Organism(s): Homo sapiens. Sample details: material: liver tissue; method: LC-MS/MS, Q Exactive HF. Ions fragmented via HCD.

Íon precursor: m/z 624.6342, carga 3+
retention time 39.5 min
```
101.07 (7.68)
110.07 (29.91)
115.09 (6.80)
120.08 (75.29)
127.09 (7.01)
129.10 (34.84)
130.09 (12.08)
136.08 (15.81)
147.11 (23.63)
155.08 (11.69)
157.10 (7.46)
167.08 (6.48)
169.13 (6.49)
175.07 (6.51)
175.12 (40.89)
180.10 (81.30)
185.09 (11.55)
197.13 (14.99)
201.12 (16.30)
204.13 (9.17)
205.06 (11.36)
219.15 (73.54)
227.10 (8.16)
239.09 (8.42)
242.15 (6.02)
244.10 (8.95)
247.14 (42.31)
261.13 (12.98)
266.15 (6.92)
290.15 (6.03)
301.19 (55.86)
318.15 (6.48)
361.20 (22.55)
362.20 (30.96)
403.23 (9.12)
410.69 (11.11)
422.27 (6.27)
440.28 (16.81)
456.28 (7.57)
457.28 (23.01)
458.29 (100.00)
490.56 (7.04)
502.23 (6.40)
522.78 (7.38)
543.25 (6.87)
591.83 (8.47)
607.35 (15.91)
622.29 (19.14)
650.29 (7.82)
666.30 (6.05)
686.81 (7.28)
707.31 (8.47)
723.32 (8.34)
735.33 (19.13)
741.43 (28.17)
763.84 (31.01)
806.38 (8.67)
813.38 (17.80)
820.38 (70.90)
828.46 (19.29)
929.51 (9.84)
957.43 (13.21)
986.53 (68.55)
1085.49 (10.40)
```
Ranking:
* FVVGPESAGAHPGPAC(cam)YR [0.99]
Mods: carbamidomethylation on C16
Formula: C83H122N24O24S
Theoretical neutral mass: 1870.8785 Da
Mass error: +1.2 ppm
Explained intensity: 39%
Bonds covered: 11 of 17
Protein's organism: Homo sapiens
Assignments: 110.07 is imm H, 120.08 is imm F, 136.08 is imm Y, 175.12 is y1, 219.15 is a2, 247.14 is b2, 403.23 is b4, 410.69 is y7++, 543.25 is y10++, 622.29 is y12++, 666.30 is y5, 686.81 is y13++, 723.32 is y6, 735.33 is y14++, 763.84 is y15++, 813.38 is y16++, 820.38 is y7, 957.43 is y8, 1085.49 is y10